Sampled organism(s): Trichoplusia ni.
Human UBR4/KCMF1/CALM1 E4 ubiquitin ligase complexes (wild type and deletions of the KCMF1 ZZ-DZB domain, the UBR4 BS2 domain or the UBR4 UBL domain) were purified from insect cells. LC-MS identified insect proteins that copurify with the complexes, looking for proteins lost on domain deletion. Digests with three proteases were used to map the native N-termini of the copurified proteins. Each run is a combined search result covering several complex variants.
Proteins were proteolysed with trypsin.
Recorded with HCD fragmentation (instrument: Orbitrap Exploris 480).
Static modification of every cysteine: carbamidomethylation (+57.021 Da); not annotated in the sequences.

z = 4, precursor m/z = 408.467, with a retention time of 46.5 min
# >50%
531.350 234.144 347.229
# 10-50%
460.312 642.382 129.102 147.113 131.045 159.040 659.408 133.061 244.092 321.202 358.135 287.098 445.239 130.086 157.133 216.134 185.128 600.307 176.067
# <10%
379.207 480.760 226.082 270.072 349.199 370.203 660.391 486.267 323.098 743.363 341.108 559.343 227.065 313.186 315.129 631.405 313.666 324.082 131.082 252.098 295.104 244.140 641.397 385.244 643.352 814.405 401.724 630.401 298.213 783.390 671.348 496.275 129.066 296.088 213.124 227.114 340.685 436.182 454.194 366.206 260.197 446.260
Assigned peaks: 147.113 [y1], 366.206 [y6++], 401.724 [y7++], 445.239 [y8++], 480.760 [y9++], 244.140 [b2], 486.267 [b4], 600.307 [b5], 671.348 [b6], 129.102 [y1-H2O], 130.086 [y1-NH3], 227.114 [b2-NH3], 643.352 [a6]
Candidate sequences: {"SRLENAASALREADK": "probable, 90%"}
Molecular formula: C66H115N23O25 | Monoisotopic mass: 1629.8434 Da | Explained intensity: 17% | Bond coverage: 8 of 14 | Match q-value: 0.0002 | Source protein: Conserved oligomeric Golgi complex subunit 7 (LOC113492313, A0A7E5VBA7) | Position in protein: 112-126